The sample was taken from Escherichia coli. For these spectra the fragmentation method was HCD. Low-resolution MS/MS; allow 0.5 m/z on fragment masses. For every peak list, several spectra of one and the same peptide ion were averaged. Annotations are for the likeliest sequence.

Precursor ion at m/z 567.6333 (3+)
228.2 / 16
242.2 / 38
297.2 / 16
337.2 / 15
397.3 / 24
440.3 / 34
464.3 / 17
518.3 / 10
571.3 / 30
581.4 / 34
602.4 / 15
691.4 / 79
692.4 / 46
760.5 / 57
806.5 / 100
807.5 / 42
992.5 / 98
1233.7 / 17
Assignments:
y7: 691.4
y8 +D: 806.5
y9 +W: 992.5
y11 +IQ: 1233.7
b6: 581.4
y2-H2O: 242.2
y6-H2O: 602.4
a5: 440.3
b4-H2O or y7-H2O^2: 337.2
y7 iso1: 692.4
y8 iso1: 807.5
Candidate sequences:
  ADAPLIQWDATSATLK (90%)
Mods: none
Chemical formula: C76H121N19O25
Explained intensity: 75%
Bond coverage: 5 of 15
Taxon: Escherichia coli